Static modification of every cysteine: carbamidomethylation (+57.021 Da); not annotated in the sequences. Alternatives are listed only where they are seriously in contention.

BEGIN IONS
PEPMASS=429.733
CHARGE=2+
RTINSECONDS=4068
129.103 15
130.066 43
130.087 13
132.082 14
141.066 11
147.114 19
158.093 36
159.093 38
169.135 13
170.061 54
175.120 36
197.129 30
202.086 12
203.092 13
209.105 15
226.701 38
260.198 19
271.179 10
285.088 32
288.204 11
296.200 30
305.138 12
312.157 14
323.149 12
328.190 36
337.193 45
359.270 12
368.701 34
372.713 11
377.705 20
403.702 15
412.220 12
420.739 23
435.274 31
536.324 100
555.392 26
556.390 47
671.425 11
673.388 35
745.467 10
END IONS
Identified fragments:
| m/z | ion |
|---|---|
| 536.32 | y4 |
| 337.19 | y5^2 |
| 158.09 | a2 |
| 328.19 | y5-18^2 |
| 175.12 | y1 |
| 673.39 | y5 |
| 435.27 | y3 |
| 305.14 | b3-18 |
| 323.15 | b3 |
| 288.20 | y2 |
| 372.71 | y6^2 |
| 271.18 | y2-17 |
Sequences that fit:
#1 NAHTFLR [high]
Modifications: none; Molecular formula: C38H59N13O10; Theoretical neutral mass: 857.4508 Da; Share of listed intensity explained: 37%; Backbone bonds with an ion: 6 of 6; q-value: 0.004; Precursor neutral mass: 857.451 Da; Specificity: one end was not made by the enzyme

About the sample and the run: Sampled organism(s): Homo sapiens. Sample details: strain: HEK293T; material: nuclear extract; extract: pull-down with biotinylated G4-containing core promoter DNA; treatment: vehicle (DMSO). The peptides result from digestion with trypsin. The spectra come from Orbitrap Exploris 480, and fragmentation was by HCD.